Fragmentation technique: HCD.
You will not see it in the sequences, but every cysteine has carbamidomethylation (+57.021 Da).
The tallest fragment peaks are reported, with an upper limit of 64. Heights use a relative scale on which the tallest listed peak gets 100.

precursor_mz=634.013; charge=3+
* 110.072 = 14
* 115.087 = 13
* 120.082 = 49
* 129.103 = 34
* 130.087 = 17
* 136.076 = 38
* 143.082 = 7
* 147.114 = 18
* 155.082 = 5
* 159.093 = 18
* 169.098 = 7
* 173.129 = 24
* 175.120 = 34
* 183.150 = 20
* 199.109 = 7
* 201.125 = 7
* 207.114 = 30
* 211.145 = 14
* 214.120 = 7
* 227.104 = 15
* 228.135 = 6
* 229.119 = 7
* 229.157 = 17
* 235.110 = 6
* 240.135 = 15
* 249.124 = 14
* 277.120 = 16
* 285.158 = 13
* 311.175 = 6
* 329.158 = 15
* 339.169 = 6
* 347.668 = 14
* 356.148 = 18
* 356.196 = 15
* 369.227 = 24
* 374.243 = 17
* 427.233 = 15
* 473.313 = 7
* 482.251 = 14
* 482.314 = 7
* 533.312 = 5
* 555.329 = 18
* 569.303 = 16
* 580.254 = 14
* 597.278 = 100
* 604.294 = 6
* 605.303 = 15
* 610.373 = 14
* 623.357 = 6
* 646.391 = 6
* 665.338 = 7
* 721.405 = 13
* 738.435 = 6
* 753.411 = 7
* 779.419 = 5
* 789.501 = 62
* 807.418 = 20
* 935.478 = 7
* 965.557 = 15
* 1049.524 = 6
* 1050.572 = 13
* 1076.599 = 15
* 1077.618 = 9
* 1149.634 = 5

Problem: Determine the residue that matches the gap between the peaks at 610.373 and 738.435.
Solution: The gap is 128.062, which matches glutamine (Q), residue mass 128.059.

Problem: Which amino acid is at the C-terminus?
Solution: That is lysine (K).

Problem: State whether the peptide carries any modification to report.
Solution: None to report.

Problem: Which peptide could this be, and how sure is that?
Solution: DGRPGNPLQNLQHVNLK
Confidence in the match: confident

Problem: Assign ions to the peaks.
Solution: 110.07 [immonium H], 129.10 [y1-H2O], 130.09 [y1-NH3], 147.11 [y1], 329.16 [b3], 347.67 [b7 2+], 356.20 [LQN internal], 374.24 [y3], 473.31 [y4], 580.25 [b6-NH3], 597.28 [b6], 610.37 [y5], 721.41 [y6-NH3], 738.44 [y6], 779.42 [a8], 807.42 [b8], 935.48 [b9], 965.56 [y8], 1049.52 [b10], 1076.60 [y9-NH3]

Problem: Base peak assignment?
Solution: For m/z 597.278, the assignment is b6: the first 6 residues (DGRPGN), charge 1+.

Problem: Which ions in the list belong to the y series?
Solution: y1, y3, y4, y5, y6 and y8.

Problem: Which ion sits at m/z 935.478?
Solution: You are looking at b9 at m/z 935.478, which corresponds to the first 9 residues (DGRPGNPLQ), charge 1+.